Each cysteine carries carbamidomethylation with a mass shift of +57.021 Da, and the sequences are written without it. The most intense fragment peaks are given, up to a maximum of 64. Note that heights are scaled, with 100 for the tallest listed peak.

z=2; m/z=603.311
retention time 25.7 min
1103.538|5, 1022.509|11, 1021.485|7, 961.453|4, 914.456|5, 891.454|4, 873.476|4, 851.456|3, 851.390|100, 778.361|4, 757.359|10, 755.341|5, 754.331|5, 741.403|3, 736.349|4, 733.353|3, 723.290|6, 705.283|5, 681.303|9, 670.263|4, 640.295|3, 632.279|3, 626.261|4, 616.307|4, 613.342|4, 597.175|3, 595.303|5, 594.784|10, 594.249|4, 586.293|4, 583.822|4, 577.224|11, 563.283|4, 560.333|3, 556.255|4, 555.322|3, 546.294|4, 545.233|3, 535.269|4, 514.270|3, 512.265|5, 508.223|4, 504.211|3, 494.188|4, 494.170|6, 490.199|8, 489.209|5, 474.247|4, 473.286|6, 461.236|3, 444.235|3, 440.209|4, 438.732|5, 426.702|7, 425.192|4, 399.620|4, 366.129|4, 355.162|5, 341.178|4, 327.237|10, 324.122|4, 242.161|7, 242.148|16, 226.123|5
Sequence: IAGLPNYDSQK (confidence 99%)
Calculated mass: 1204.6088 Da | Bond coverage: 5 of 10 | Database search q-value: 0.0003 | From protein: Heme transporter BhuA (bhuA, Q576D7) | Position in protein: 490-500 | Species: Brucella abortus | Neutral mass: 1204.607 Da | Order taken from the database: I1-A2, Y7-K11
Marked peaks: 851.390 -> y7, 242.148 -> b3, 577.224 -> PNYDS internal, 1021.485 -> y9, 754.331 -> y6, 705.283 -> PNYDSQ internal, 494.188 -> YDSQ internal, 366.129 -> YDS internal, 640.295 -> y5

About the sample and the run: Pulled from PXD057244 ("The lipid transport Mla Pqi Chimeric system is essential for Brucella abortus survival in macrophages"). The sample originates from Brucella abortus. The sample: material: cell lysate; extract: Strep-tag affinity pull-down of MpcA (MagStrep XT beads). The proteins underwent trypsin digestion. The instrument used was timsTOF Pro.